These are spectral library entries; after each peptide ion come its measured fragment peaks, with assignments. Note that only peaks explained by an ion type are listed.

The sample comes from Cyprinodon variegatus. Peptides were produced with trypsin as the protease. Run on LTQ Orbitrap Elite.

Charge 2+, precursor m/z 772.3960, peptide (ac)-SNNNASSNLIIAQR
BEGIN PEAKS
175.119 (72) "y1"
226.083 (55) "b2-18"
374.217 (72) "y3"
402.199 (45) "internal-SSNL"
472.180 (36) "b4"
487.297 (71) "y4"
600.385 (43) "y5"
713.463 (41) "y6"
827.508 (44) "y7"
914.542 (41) "y8"
1001.570 (100) "y9"
1072.607 (55) "y10"
END PEAKS
Confidence: 0.99

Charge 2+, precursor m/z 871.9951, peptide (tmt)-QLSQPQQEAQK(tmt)
BEGIN PEAKS
230.170 (100) "intact tag"
329.182 (7) "internal-LSQ"
330.234 (29) "a1"
354.177 (13) "internal-QPQ"
358.229 (70) "b1"
376.276 (24) "y1"
443.317 (13) "a2"
471.313 (30) "b2"
487.308 (6) "y2-17"
504.334 (14) "y2"
530.350 (10) "a3"
554.253 (9) "internal-PQQEA"
558.344 (47) "b3"
575.371 (39) "y3"
658.407 (33) "a4"
686.403 (48) "b4"
704.416 (21) "y4"
832.473 (13) "y5"
911.509 (6) "b6"
960.524 (7) "y6"
1040.554 (7) "y7-17"
1057.582 (39) "y7"
1151.586 (6) "b8-17"
1168.608 (9) "b8"
END PEAKS
Confidence: 0.99

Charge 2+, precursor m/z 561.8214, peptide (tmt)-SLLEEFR
BEGIN PEAKS
102.055 (19) "imm E"
120.081 (84) "imm F"
158.092 (47) "y1-17"
175.119 (88) "y1"
230.170 (77) "intact tag"
289.207 (13) "a1"
305.160 (27) "y2-17"
317.203 (46) "b1"
322.187 (100) "y2"
402.292 (16) "a2"
430.287 (80) "b2"
451.229 (28) "y3"
515.374 (12) "a3"
543.370 (66) "b3"
644.416 (14) "a4"
672.413 (72) "b4"
693.353 (20) "y5"
773.458 (18) "a5"
801.453 (42) "b5"
806.438 (13) "y6"
1122.637 (83) "precursor"
END PEAKS
Confidence: 0.99

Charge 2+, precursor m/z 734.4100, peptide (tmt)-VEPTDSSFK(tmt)
BEGIN PEAKS
230.170 (100) "intact tag"
301.244 (34) "a1"
314.135 (3) "internal-PTD"
329.239 (31) "b1"
376.276 (17) "y1"
401.166 (2) "internal-PTDS"
430.286 (18) "a2"
458.281 (35) "b2"
523.344 (8) "y2"
610.376 (11) "y3"
697.408 (23) "y4"
771.408 (16) "b5"
812.434 (7) "y5"
858.435 (3) "b6"
913.481 (5) "y6"
917.473 (3) "a7"
945.472 (4) "b7"
992.520 (2) "y7-18"
1010.535 (25) "y7"
1121.574 (3) "y8-18"
1139.574 (9) "y8"
1467.805 (24) "precursor"
END PEAKS
Confidence: 0.99

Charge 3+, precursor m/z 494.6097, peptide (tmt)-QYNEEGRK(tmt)
BEGIN PEAKS
102.055 (16) "imm E"
136.076 (30) "imm Y"
230.170 (100) "intact tag"
330.234 (19) "a1"
358.229 (48) "b1"
376.276 (35) "y1"
521.293 (24) "b2"
572.371 (29) "y3-17"
635.335 (28) "b3"
701.416 (13) "y4-17"
718.440 (16) "y4"
736.381 (13) "a4"
764.378 (22) "b4"
961.519 (13) "y6"
1481.812 (44) "precursor"
END PEAKS
Confidence: 0.99

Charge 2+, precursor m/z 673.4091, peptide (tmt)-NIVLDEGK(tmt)
BEGIN PEAKS
230.170 (100) "intact tag"
316.219 (16) "a1"
344.213 (66) "b1"
376.276 (15) "y1"
429.302 (31) "a2"
433.298 (16) "y2"
457.297 (47) "b2"
556.365 (38) "b3"
562.339 (25) "y3"
669.448 (8) "b4"
677.364 (17) "y4"
784.476 (27) "b5"
790.450 (29) "y5"
889.519 (22) "y6"
913.517 (7) "b6"
1002.601 (5) "y7"
1345.812 (49) "precursor"
END PEAKS
Confidence: 0.99